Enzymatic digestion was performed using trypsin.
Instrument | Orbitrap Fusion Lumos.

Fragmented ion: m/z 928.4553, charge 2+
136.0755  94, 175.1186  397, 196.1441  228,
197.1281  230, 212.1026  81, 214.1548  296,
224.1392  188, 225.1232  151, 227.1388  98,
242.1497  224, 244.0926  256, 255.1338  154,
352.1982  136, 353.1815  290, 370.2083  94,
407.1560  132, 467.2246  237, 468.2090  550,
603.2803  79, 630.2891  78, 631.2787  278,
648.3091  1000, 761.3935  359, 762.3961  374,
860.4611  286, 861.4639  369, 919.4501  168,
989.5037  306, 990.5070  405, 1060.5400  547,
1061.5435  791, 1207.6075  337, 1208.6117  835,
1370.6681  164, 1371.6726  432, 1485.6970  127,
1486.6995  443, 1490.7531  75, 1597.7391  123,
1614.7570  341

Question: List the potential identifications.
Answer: {"QLQDYFAEVLPDFDR": 0.90}

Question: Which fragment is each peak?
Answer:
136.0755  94 imm. Y, 175.1186  397 y1, 196.1441  228 unknown,
197.1281  230 unknown, 212.1026  81 unknown, 214.1548  296 a2,
224.1392  188 b2-H2O, 225.1232  151 b2-NH3, 227.1388  98 unknown,
242.1497  224 b2, 244.0926  256 unknown, 255.1338  154 unknown,
352.1982  136 b3-H2O, 353.1815  290 b3-NH3, 370.2083  94 b3,
407.1560  132 unknown, 467.2246  237 b4-H2O, 468.2090  550 b4-NH3,
603.2803  79 unknown, 630.2891  78 b5-H2O, 631.2787  278 b5-NH3,
648.3091  1000 b5, 761.3935  359 unknown, 762.3961  374 y6,
860.4611  286 unknown, 861.4639  369 y7, 919.4501  168 p-H2O(2+),
989.5037  306 unknown, 990.5070  405 y8, 1060.5400  547 unknown,
1061.5435  791 y9, 1207.6075  337 b10, 1208.6117  835 y10,
1370.6681  164 unknown, 1371.6726  432 y11, 1485.6970  127 unknown,
1486.6995  443 y12, 1490.7531  75 unknown, 1597.7391  123 y13-NH3,
1614.7570  341 y13

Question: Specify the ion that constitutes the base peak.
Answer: Identity of m/z 648.3091: b5 - the first 5 residues (QLQDY), charge 1+.

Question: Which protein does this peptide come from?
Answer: Uncharacterized protein (CTM50_11180, A0A2D3NDN2), residues 89 to 103 (shared; other genes: 4).

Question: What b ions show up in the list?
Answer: b2, b3, b5 and b10.